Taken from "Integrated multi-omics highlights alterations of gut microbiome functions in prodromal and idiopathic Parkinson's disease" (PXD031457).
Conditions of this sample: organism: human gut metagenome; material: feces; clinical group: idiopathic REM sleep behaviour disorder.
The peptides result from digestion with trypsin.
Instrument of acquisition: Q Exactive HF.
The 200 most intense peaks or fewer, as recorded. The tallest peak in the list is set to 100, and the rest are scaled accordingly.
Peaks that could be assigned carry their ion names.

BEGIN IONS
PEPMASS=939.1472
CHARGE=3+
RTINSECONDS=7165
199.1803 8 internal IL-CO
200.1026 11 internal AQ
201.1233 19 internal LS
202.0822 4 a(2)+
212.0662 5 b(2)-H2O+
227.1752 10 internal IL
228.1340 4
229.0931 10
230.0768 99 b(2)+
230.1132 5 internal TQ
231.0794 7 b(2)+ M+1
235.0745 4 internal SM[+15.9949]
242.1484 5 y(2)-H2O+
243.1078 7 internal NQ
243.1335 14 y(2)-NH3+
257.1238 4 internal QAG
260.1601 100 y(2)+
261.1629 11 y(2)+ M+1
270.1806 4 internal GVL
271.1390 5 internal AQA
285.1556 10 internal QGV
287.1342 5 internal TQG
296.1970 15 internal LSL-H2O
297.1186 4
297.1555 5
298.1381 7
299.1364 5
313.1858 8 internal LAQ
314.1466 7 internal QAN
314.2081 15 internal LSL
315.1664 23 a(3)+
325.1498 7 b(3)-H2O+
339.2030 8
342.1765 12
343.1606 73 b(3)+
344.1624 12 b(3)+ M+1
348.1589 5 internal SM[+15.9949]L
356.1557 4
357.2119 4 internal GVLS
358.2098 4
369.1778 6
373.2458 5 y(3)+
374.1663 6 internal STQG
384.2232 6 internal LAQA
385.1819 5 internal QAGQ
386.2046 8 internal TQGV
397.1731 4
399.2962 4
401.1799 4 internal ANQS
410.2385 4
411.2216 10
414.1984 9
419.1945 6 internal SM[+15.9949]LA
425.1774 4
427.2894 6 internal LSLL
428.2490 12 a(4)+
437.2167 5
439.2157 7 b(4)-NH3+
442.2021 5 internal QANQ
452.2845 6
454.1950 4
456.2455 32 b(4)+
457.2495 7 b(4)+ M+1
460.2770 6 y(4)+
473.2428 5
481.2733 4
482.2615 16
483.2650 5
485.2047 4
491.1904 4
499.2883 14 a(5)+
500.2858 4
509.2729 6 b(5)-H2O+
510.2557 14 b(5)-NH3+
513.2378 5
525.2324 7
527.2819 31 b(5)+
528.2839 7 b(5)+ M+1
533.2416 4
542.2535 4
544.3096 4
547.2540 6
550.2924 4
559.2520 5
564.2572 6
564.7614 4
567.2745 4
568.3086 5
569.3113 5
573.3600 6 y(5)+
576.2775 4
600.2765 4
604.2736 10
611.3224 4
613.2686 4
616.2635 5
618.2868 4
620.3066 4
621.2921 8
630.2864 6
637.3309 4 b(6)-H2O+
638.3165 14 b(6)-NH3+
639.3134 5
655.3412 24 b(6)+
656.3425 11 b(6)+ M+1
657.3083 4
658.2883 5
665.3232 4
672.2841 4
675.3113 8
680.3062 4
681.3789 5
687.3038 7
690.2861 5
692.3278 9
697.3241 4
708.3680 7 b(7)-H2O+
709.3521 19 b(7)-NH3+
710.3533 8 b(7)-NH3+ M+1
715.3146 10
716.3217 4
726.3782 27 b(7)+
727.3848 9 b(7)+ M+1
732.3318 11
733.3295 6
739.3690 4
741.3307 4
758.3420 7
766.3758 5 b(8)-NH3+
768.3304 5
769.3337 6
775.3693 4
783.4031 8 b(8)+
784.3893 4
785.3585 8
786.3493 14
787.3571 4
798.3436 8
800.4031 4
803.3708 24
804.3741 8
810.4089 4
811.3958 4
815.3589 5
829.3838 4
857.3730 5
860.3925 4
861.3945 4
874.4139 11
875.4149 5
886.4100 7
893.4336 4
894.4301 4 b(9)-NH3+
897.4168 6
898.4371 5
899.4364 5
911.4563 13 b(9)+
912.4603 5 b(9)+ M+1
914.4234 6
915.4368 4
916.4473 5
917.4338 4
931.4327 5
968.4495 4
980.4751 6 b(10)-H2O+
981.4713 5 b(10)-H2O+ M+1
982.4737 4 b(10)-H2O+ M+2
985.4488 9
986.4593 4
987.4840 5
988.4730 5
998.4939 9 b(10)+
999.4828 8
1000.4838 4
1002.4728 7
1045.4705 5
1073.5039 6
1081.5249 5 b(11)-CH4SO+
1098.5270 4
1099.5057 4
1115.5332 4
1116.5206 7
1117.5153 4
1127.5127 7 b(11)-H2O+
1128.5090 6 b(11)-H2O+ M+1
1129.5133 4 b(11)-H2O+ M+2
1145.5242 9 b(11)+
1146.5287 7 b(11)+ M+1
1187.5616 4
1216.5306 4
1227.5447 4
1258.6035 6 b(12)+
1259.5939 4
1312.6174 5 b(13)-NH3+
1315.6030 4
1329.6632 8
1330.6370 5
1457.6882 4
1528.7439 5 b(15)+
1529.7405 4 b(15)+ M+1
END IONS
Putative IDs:
  NN[+0.9840]ILAQAGQSM[+15.9949]LAQANQSTQGVLSLLQ, 95%
Molecular formula: C117H199N35O43S
Precursor error: +0.6 ppm
Observed mass: 2814.420 Da